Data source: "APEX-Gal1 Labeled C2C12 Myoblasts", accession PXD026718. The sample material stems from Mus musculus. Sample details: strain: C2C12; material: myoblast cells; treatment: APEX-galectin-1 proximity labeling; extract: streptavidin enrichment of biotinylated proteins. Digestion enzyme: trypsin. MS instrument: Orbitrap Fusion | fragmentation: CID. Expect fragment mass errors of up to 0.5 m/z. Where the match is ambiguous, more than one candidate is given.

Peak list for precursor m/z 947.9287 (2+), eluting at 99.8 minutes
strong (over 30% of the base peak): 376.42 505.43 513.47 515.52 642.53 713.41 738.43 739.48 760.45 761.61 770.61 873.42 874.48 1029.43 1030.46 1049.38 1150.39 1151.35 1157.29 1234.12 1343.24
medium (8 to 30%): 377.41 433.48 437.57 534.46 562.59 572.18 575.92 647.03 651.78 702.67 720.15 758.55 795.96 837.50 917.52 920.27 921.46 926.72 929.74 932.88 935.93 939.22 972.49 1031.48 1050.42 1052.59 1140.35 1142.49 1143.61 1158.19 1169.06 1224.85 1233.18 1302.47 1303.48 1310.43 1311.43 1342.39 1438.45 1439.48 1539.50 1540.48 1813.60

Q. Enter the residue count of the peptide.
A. Number of residues: 14.

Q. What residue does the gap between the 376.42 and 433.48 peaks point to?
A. gap=57.06; residue=glycine (G); residue mass=57.02

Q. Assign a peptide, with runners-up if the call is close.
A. DTYEC(+57.02)TC(+57.02)QVGFTGK(+229.16)
Confidence: 0.99

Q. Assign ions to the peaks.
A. y1 at 376.42 | y2 at 433.48 | y3 at 534.46 | y5 at 738.43 | y6 at 837.50 | y11++ at 758.55 | b6 at 770.61 | b9 at 1157.29 | b9-NH3 at 1140.35 | p-H2O++ at 939.22 | y5 isotope at 739.48 | b9 isotope at 1158.19

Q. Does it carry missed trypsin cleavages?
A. Missed cleavages: none.